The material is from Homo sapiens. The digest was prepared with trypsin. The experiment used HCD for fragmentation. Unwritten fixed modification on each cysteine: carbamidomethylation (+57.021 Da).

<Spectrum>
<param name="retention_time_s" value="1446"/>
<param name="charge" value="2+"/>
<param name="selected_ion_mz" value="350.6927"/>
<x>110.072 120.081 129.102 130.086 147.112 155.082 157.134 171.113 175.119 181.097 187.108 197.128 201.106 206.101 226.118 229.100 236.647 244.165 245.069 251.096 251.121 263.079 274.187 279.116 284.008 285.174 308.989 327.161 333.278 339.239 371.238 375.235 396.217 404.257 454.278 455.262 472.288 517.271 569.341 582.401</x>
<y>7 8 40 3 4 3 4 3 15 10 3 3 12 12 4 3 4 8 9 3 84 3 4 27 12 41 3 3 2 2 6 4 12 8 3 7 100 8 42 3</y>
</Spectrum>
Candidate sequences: {"MPPTVR": 0.99}
Mods: none
Precursor mass error: -4.2 ppm
Share of listed intensity explained: 44%
Cleavages seen: 5 of 5
Protein: Multifunctional protein CAD (CAD, P27708)
Position in protein: 2111-2116
Fragment ions:
| m/z | ion |
|---|---|
| 175.119 | y1 |
| 201.106 | a2 |
| 229.100 | b2 |
| 236.647 | y4²⁺ |
| 274.187 | y2 |
| 285.174 | y5²⁺ |
| 375.235 | y3 |
| 454.278 | y4-H2O |
| 455.262 | y4-NH3 |
| 472.288 | y4 |
| 569.341 | y5 |